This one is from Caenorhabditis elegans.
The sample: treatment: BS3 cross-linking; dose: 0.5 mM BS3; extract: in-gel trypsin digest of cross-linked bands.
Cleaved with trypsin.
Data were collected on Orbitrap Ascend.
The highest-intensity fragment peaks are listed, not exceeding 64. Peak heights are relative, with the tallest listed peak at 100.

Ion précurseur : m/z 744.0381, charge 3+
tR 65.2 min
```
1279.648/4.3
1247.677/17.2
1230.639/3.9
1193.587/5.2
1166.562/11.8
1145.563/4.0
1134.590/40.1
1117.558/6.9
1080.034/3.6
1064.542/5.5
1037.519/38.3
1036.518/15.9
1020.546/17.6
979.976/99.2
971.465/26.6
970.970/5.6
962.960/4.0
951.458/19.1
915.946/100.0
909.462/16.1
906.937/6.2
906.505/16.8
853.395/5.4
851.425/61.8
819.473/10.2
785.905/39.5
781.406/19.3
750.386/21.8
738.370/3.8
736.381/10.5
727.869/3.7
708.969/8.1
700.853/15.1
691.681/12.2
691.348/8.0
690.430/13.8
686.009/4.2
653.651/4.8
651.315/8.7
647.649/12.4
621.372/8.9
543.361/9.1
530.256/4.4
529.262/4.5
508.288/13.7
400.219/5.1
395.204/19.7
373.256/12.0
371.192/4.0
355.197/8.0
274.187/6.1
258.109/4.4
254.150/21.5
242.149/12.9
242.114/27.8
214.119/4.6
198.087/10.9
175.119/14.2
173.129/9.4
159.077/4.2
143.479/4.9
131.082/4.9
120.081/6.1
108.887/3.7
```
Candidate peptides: no peptide assigned
Neutral mass: 2229.092 Da